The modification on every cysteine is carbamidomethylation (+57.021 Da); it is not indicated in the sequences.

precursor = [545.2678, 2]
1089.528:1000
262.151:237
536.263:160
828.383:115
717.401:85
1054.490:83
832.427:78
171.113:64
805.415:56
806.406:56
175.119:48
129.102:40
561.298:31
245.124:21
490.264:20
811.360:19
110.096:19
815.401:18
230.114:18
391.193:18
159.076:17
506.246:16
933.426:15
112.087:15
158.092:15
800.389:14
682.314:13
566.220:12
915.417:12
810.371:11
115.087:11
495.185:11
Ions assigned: 112.087 -> immonium R-NH3 | 158.092 -> y1-NH3 | 175.119 -> y1 | 230.114 -> a2 | 245.124 -> y2-NH3 | 262.151 -> y2 | 391.193 -> y3 | 490.264 -> y4 | 536.263 -> precursor-H2O++ | 561.298 -> y5 | 682.314 -> b6-NH3 | 717.401 -> y6 | 800.389 -> a7 | 810.371 -> b7-H2O | 811.360 -> b7-NH3 | 815.401 -> y7-NH3 | 828.383 -> b7 | 832.427 -> y7 | 915.417 -> b8 | 1089.528 -> precursor
Best hit: QEDRAVESR
Conf.: confident, 99%
Modified residues: none; Formula: C42H72N16O18; Monoisotopic mass: 1088.5210 Da; Matched intensity: 83%; Neutral mass: 1088.521 Da

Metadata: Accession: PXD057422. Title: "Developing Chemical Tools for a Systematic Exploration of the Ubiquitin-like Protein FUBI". Source organism: Homo sapiens. Protease: trypsin. What were the spectra measured on? Orbitrap Exploris 480. Fragment m/z values are singly charged equivalents where a charge could be assigned, and as recorded otherwise.